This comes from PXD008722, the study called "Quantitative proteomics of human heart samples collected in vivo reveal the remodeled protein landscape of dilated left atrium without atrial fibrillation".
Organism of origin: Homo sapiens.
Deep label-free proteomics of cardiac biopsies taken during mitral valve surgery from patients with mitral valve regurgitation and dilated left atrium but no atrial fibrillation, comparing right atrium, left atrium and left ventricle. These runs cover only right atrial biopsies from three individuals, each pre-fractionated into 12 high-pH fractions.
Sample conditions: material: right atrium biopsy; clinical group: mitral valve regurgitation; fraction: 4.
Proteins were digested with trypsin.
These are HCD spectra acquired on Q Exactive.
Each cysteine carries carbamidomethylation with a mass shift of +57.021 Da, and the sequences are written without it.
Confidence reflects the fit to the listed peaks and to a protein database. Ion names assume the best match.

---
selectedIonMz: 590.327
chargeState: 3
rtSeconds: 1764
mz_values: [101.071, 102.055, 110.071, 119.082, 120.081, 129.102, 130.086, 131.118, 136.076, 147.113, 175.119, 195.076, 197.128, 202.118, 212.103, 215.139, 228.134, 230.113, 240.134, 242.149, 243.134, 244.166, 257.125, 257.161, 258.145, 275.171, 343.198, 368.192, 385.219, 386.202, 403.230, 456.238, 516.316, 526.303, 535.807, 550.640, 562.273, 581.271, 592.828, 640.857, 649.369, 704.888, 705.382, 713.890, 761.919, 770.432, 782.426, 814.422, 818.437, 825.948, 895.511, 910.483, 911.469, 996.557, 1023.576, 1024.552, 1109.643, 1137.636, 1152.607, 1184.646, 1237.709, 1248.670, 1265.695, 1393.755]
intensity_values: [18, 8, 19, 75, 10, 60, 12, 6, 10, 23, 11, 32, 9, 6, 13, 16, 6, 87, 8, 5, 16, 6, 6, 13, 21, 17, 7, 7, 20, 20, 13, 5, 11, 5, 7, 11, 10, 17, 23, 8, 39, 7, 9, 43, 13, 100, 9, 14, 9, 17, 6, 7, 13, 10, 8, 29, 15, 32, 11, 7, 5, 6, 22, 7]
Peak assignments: 770.43 [y13^2]; 230.11 [b2]; 129.10 [y1-18]; 713.89 [y12^2]; 649.37 [y11^2]; 592.83 [y10^2]; 147.11 [y1]; 258.15 [y2-17]; 386.20 [y3-17]; 385.22 [y3-18]; 101.07 [Imm-Q]; 825.95 [y14-17^2]; 275.17 [y2]; 243.13 [int(LE)]; 215.14 [int(LE-28)]; 403.23 [y3]; 257.16 [y2-18]; 761.92 [y13-17^2]; 212.10 [b2-18]; 130.09 [y1-17]; 516.32 [y4]; 996.56 [y8-17]; 562.27 [b10-17^2]; 705.38 [y12-17^2]; 102.06 [Imm-E]; 640.86 [y11-17^2]; 1184.65 [y10]; 343.20 [b3]; 535.81 [y9^2]; 704.89 [y12-18^2]; 202.12 [y3^2]; 257.13 [int(QQ)]; 228.13 [int(IN)]; 242.15 [int(QL)]
Call: TQLEINGRNNLIQQK 0.99
PTMs: none | Chemical formula: C74H129N25O25 | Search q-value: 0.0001 | Measured neutral mass: 1767.959 Da